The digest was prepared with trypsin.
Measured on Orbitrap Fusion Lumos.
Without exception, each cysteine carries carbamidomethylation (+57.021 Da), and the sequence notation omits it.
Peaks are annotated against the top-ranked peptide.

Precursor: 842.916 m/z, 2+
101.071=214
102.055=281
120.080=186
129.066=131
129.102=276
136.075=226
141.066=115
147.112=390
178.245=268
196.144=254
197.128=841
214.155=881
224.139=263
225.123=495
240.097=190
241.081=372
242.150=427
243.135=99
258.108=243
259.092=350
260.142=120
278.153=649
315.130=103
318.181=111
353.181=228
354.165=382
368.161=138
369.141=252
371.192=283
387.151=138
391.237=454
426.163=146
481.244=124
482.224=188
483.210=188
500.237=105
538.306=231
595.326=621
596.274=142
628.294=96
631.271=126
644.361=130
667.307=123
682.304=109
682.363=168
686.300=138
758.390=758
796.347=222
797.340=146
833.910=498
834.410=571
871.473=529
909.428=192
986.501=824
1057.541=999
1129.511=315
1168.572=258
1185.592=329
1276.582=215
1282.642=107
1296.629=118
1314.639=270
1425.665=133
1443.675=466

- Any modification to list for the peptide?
  No, none.

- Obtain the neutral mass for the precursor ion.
  It comes to 1683.817 Da, via (m/z − 1.00728) × 2.

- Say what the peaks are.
  y9 1057.54 | a2 214.16 | y8 986.50 | y6 758.39 | y2 278.15 | y5 595.33 | parent-NH3++ 834.41 | y7 871.47 | parent-H2O++ 833.91 | b2-NH3 225.12 | y12 1443.68 | y3 391.24 | b2 242.15 | y1 147.11 | b3-NH3 354.17 | int EE-H2O 241.08 | int EE 259.09 | y10 1185.59 | b10-H2O 1129.51 | b3 371.19 | imm E 102.06 | y1-H2O 129.10 | y11 1314.64 | b2-H2O 224.14 | y10-NH3 1168.57 | int EEQ-H2O 369.14 | int EQ 258.11 | y4 538.31 | b3-H2O 353.18 | imm Y 136.08 | b7-H2O 796.35 | b11-H2O 1276.58 | a1 101.07 | b8-H2O 909.43 | int EQ-H2O 240.10 | b4-H2O 482.22 | b4-NH3 483.21 | imm F 120.08 | int YGF 368.16 | int EEQ 387.15 | y12-H2O 1425.67 | int IYGF 481.24 | y2-H2O 260.14 | y11-H2O 1296.63 | int GFI 318.18 | b6-NH3 682.30 | b4 500.24 | int QAD 315.13 | int LE 243.14 | b5 628.29

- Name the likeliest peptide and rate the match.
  {"QLEEQADIYGFIMK": "high, 99%"}

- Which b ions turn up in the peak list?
  b2, b3, b4 and b5.

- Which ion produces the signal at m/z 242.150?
  The peak at m/z 242.150 comes from b2, that is, the first 2 residues (QL), charge 1+.

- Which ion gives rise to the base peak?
  The peak at m/z 1057.541 is assigned to y9, which represents the last 9 residues (ADIYGFIMK), charge 1+.